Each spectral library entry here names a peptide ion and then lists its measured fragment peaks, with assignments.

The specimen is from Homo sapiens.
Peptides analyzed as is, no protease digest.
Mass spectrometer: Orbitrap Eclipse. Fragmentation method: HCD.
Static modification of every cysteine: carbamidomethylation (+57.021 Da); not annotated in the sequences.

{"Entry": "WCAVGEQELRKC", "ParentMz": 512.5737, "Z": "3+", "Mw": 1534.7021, "peak_list": [[129.1016, 0.09], [130.0645, 0.15], [132.0802, 0.20], [133.0424, 0.08, "immonium C(cam)"], [143.1173, 0.13, "internal-AV-CO"], [156.0797, 0.06], [159.0910, 1.00, "immonium W"], [170.0596, 0.59], [171.1125, 0.05, "internal-AV"], [179.0478, 0.14, "y1"], [187.0824, 0.06], [204.0791, 0.16, "internal-CA-CO"], [204.1142, 0.08], [229.1541, 0.08], [232.0747, 0.21, "internal-CA"], [247.0897, 0.07], [302.0949, 0.11], [307.1434, 0.08, "y2"], [310.1188, 0.07], [319.1224, 0.11, "a2"], [327.1445, 0.05], [330.0913, 0.08], [331.1425, 0.10, "internal-CAV"], [347.1176, 0.15, "b2"], [408.7072, 0.07, "y6-NH3(2+)"], [417.2187, 0.07, "y6(2+)"], [418.1554, 0.06, "b3"], [463.2437, 0.12, "y3"], [472.7231, 0.07], [501.2242, 0.26], [501.7363, 0.06, "y8-NH3(2+)"], [506.8981, 0.43, "parent-NH3(3+)"], [510.2509, 0.50, "y8(2+)"], [559.7842, 0.40, "y9(2+)"], [565.2964, 0.07], [571.0270, 0.06], [573.2829, 0.08], [576.3275, 0.25, "y4"], [577.3212, 0.07], [577.7906, 0.11], [578.0370, 0.12], [582.2921, 0.06], [586.2892, 0.06, "y10-H2O(2+)"], [592.2901, 0.07], [595.3024, 0.91, "y10(2+)"], [602.2996, 0.05], [607.9815, 0.17], [617.2919, 0.12], [626.6236, 0.14], [636.2980, 0.10], [645.6313, 0.21], [666.8023, 0.17, "y11-NH3(2+)"], [675.3151, 0.74, "y11(2+)"], [686.8021, 0.10], [687.3149, 0.09], [705.3662, 0.25, "y5"], [816.3936, 0.10, "y6-NH3"], [833.4247, 0.24, "y6"], [841.4477, 0.14], [940.5141, 0.05], [962.4609, 0.09, "y7"], [1002.4584, 0.10, "y8-NH3"], [1019.4819, 0.58, "y8"], [1118.5460, 0.13, "y9"]]}
Assignment confidence: 0.99